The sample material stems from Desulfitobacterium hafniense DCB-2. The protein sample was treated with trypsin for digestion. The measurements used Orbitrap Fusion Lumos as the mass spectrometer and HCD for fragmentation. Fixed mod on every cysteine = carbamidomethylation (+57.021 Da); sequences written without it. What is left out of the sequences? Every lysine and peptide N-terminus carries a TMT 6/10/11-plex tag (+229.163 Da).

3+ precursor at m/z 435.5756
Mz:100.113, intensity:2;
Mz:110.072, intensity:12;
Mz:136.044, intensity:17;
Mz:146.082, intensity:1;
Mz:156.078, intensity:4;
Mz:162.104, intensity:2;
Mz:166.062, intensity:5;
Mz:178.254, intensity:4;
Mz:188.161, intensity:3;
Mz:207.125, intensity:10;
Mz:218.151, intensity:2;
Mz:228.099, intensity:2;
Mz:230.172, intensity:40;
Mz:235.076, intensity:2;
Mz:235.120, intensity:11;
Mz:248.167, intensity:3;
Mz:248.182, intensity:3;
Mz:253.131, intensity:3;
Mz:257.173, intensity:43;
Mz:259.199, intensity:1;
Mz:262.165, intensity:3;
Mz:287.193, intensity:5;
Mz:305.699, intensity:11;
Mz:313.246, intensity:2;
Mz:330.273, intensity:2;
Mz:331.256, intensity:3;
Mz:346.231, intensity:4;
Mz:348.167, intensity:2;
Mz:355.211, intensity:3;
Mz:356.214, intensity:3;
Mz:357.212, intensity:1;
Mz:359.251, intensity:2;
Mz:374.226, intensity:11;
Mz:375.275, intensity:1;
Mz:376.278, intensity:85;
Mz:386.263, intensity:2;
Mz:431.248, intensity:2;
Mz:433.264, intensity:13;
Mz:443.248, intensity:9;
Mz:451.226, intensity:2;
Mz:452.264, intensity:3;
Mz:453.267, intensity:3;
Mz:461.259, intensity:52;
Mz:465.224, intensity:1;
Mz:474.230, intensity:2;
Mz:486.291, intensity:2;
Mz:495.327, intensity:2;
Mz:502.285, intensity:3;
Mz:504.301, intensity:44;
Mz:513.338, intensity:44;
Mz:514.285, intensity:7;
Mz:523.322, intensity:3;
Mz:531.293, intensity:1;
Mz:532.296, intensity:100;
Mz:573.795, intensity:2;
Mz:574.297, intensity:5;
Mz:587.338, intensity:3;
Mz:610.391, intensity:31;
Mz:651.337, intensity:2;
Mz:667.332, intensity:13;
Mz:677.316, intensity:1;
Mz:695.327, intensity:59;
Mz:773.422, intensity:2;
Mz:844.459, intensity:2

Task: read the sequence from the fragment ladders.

The uncharged mass of the precursor at m/z 435.5756 (3+) is 1303.705 Da.

Here is the y series, read from the C-terminus and starting from water plus a proton (19.018):
y1 376.278: +357.260 = K(+229.16)
y2 513.338: +137.060 = H
y3 610.391: +97.053 = P
y4 773.422: +163.031 = M(+31.99)
y5 844.459: +71.037 = A
From the last y ion up to MH+: 460.25 = unidentified residues

In the b series, reading runs from the N-terminus and begins at a proton (1.007):
b1 287.193: +286.186 = G with the terminal +229.16
b2 374.226: +87.033 = S
b3 461.259: +87.033 = S
b4 532.296: +71.037 = A
b5 695.327: +163.031 = M(+31.99)
From: last b ion; to: whole peptide (MH+ - H2O); difference: 591.37 = unidentified residues

The match is the peptide GSSAM(diox)PHK. Its calculated mass is 1303.696 Da.

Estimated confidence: highly likely
Matched peaks: y1 at 376.278, y2 at 513.338, y2^2 at 257.173, y3 at 610.391, y3^2 at 305.699, y4 at 773.422, y5 at 844.459, b1 at 287.193, b2 at 374.226, b3 at 461.259, b4 at 532.296, b5 at 695.327, b7^2 at 465.224, y1-NH3 at 359.251, y2-H2O at 495.327, b2-H2O at 356.214, b3-H2O at 443.248, b4-H2O at 514.285, b5-H2O at 677.316, a1 at 259.199, a2 at 346.231, a3 at 433.264, a4 at 504.301, a5 at 667.332, internal PH-CO at 207.125, internal AM(diox) at 235.076, internal PH at 235.120, immonium H at 110.072, intact tag at 230.172